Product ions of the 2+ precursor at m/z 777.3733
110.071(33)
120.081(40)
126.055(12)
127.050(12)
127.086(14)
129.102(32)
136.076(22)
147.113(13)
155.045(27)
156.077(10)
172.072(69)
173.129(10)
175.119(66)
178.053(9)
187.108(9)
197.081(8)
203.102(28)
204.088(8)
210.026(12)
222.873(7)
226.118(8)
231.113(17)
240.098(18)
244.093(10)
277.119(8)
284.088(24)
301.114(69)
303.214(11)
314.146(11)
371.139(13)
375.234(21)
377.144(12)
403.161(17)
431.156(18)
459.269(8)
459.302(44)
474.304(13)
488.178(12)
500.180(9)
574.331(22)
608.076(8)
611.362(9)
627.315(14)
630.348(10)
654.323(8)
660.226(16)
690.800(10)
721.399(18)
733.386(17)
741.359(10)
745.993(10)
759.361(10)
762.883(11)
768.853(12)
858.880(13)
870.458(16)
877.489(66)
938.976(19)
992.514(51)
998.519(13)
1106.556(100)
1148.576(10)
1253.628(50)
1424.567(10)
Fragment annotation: 175.119 [y1 +R], 303.214 [y2 +K], 459.302 [y4 +GV], 574.331 [y5 +D], 721.399 [y6 +F], 877.489 [y8 +VG], 992.514 [y9 +D], 1106.556 [y10 +N], 1253.628 [y11 +F], 627.315 [y11^2+], 172.072 [b2 +GN], 301.114 [b3 +E], 155.045 [b2-NH3], 284.088 [b3-NH3], 431.156 [b4-NH3], 660.226 [b6-NH3], 768.853 [precursor-NH3^2+], 244.093 [NE internal], 277.119 [EF internal], 377.144 [FND internal], 120.081 [imm. F]
Top candidate: GNEFNDVGFDGVKR 99%
Chemical formula: C67H100N20O23 | Monoisotopic mass: 1552.7270 Da | Mass error: +3.2 ppm | Explained intensity: 57% | Bond coverage: 10 of 13 | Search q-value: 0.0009 | Observed mass: 1552.732 Da | Order not fixed by the main ion series: G1-N2, V7-G8, G11-V12

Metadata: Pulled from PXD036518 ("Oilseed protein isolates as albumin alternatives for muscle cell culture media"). Sample details: organism: Brassica napus; material: rapeseed protein isolate; extract: alkaline extraction, acid precipitation, soluble at pH 7.2, ultrafiltration 3 kDa. Proteins were proteolysed with trypsin. MS instrument: Orbitrap Exploris 480 | fragmentation: HCD.